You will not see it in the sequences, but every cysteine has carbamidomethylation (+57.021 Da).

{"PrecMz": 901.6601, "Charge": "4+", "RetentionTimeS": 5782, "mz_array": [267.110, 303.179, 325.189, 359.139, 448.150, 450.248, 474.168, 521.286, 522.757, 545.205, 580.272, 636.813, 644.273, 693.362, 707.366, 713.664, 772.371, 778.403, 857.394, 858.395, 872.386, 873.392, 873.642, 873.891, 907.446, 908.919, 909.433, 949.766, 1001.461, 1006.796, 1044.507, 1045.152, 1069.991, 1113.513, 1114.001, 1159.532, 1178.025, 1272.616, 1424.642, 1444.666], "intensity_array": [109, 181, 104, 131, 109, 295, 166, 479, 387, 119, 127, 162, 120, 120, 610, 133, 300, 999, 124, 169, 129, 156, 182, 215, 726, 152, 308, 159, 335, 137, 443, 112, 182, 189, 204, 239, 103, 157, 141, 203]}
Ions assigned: y7+ 778.40, y8+ 907.45, y6+ 707.37, y5+ 521.29, y9+ 1044.51, y9++ 522.76, y19++ 1001.46, y14++ 772.37, y4+ 450.25, y10+ 1159.53, y32++++ iso2 873.89, y13+ 1444.67, y21++ 1113.51, y20++ 1069.99, y32++++ iso1 873.64, y3+ 303.18, y16++ 858.40, internal-PNM[Oxidation]D 474.17, y11++ 636.81, y26+++ 949.77, y11+ 1272.62, y32++++ 873.39, y17++ 908.92, y20+++ 713.66, internal-PNM[Oxidation] 359.14, b8+ 872.39, y10++ 580.27, b7-CH4SO+ 693.36, internal-PNM[Oxidation]DAV 644.27, internal-PNM[Oxidation]DA 545.21, internal-NM[Oxidation]DA 448.15, internal-HE 267.11, b3+ 325.19, y22++ 1178.03
Candidate peptides: {"LPNM[Oxidation]DAVDYTLESHGQTGDVGDLDHEAWAFAGR": 0.99}
PTMs: oxidation on M4; Elemental formula: C155H227N43O55S; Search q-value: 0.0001; Precursor neutral mass: 3602.611 Da; Order taken from the database: P2-N3, M4-V7, Y9-L11, G15-Q16, G18-D19, G21-D22, A31-R33

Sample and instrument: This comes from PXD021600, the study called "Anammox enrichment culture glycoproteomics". Species listed for the study: Candidatus Kuenenia stuttgartensis and Candidatus Brocadia sapporoensis. Recorded for this sample: material: enrichment culture biomass. The peptides result from digestion with trypsin. Fragmentation was carried out by HCD, with Q Exactive as the instrument.